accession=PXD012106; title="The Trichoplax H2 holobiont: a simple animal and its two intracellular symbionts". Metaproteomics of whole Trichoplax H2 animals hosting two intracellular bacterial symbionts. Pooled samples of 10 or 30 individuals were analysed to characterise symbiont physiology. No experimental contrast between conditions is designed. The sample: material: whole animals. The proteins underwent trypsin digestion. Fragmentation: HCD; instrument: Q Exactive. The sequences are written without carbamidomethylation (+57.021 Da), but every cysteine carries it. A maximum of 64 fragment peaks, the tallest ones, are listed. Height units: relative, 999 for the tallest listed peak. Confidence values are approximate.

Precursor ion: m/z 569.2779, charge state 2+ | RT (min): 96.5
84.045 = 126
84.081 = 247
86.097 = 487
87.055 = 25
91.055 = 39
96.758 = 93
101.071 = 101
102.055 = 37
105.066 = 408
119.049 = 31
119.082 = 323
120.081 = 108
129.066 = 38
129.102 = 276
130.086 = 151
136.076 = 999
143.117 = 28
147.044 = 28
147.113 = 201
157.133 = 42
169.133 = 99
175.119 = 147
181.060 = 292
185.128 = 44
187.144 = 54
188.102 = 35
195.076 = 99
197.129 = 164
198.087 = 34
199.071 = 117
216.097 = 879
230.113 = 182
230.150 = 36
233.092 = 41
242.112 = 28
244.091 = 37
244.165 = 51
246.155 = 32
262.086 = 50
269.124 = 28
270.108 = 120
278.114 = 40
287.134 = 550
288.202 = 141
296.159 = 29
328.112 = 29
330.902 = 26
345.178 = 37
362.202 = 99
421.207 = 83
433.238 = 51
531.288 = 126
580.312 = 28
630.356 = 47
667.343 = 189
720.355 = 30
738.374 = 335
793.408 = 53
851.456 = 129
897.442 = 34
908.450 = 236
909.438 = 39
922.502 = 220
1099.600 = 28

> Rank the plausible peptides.
TQDYVNEIR
Certainty: firm, 99%
Could also be: n/a

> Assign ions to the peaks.
immonium E-H2O 84.045
immonium L/I 86.097
immonium N 87.055
immonium Q 101.071
immonium E 102.055
immonium Y 136.076
y1+ 175.119
b2+ 230.113
y2+ 288.202
b3-NH3+ 328.112
y4+ 531.288
y5+ 630.356
y6+ 793.408
y7+ 908.450
Another precursor seems to contribute: SQALASFANTK, 2+, precursor 569.30. Ions: y1+ 147.113, b2+ 216.097, b3+ 287.134, y3+ 362.202, y4+ 433.238, y6+ 667.343, y7+ 738.374, y8+ 851.456, y9+ 922.502